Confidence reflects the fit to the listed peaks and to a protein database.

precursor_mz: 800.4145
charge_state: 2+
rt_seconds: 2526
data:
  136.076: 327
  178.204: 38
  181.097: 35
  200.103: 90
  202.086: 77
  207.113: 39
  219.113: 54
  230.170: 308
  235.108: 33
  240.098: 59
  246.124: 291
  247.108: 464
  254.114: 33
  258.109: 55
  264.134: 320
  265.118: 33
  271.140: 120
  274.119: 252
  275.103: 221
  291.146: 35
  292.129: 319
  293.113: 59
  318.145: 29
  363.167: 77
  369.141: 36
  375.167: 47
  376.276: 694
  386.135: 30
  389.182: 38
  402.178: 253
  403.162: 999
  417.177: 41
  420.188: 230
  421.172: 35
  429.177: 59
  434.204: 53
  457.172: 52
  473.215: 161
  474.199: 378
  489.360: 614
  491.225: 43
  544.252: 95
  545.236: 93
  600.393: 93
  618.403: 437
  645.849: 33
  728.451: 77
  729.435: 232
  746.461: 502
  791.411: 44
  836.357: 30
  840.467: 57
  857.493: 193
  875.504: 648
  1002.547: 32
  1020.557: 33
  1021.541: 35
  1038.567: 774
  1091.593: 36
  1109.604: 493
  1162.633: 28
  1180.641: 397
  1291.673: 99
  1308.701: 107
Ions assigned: 376.276 y1, 489.360 y2, 618.403 y3, 746.461 y4, 875.504 y5, 1038.567 y6, 1109.604 y7, 1180.641 y8, 1308.701 y9, 292.129 b2, 420.188 b3, 491.225 b4, 600.393 y3-H2O, 728.451 y4-H2O, 729.435 y4-NH3, 857.493 y5-H2O, 1020.557 y6-H2O, 1021.541 y6-NH3, 1091.593 y7-H2O, 1162.633 y8-H2O, 1291.673 y9-NH3, 645.849 y9-H2O²⁺, 274.119 b2-H2O, 275.103 b2-NH3, 402.178 b3-H2O, 403.162 b3-NH3, 473.215 b4-H2O, 474.199 b4-NH3, 544.252 b5-H2O, 545.236 b5-NH3, 836.357 b7-H2O, 264.134 a2, 791.411 parent-H2O²⁺, 200.103 int(QA), 207.113 int(AY-CO), 235.108 int(AY), 240.098 int(EQ-H2O), 258.109 int(EQ), 265.118 int(YE-CO), 271.140 int(QAA), 293.113 int(YE), 363.167 int(YQA), 421.172 int(YEQ), 434.204 int(YQAA), 136.076 Y immonium, 230.170 whole tag
Best candidate: QYQAAYEQELK[TMT6plex]
Confidence in the match: 99%
Not ruled out: none found
Monoisotopic mass: 1598.8143 Da
Error: +0.1 ppm
Bonds covered: 9 of 10
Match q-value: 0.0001
Source protein: Annexin A3 (Anxa3, O35639)
Location: 59-69

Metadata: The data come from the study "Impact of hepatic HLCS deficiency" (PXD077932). Sample from Mus musculus. The sample: run type: fraction series; material: liver; genotype: Hlcs floxed; time: 24 h fasted; tmt mix: eGFP-injected control and iCre-injected Hlcs liver knockout; fraction: 5. The digest was prepared with trypsin. These are HCD spectra acquired on Orbitrap Fusion Lumos.